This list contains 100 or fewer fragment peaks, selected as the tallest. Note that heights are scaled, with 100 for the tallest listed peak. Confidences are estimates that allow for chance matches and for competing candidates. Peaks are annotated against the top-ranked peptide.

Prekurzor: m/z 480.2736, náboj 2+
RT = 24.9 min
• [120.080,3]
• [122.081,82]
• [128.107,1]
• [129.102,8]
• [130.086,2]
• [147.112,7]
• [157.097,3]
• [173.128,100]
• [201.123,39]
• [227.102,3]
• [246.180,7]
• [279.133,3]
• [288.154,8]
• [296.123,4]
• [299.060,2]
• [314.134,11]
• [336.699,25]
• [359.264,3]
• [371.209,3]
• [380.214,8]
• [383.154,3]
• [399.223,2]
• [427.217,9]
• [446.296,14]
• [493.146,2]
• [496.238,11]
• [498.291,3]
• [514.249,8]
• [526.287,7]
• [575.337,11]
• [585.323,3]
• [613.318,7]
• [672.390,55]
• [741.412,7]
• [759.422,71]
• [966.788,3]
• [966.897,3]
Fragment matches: y_1-H2O (129.102), y_1-NH3 (130.086), y_1 (147.112), a_2 (173.128), b_2 (201.123), internal-PE (227.102), y_2 (246.180), b_3 (288.154), internal-SPE-H2O (296.123), internal-SPE (314.134), y_6²⁺ (336.699), y_3 (359.264), y_7-H2O²⁺ (371.209), y_7²⁺ (380.214), internal-LSPE (427.217), y_4 (446.296), b_5-H2O (496.238), b_5 (514.249), internal-PESLV (526.287), y_5 (575.337), y_6 (672.390), y_7-H2O (741.412), y_7 (759.422)
Hits:
- SLSPESLVK | 99%
Mods: none | Molecular formula: C42H74N10O15 | Precursor mass error: -0.9 ppm | Matched intensity: 78% | Bonds covered: 7 of 8 | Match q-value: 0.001 | Species: Spironucleus salmonicida | Measured neutral mass: 958.533 Da

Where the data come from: Organism: Spironucleus salmonicida. Native anti-HA co-immunoprecipitation from wild-type and HA-CHC transgenic S. salmonicida trophozoites without cross-linking; SDS-PAGE, Instant blue staining, in-gel trypsin digestion; label-free LC-MS/MS on Orbitrap Fusion Lumos; Scaffold spectral-count filtering. Conditions of this sample: extract: native anti-HA co-immunoprecipitation eluate. For digestion, trypsin was used. Measurements were performed with Orbitrap Fusion Lumos as the instrument.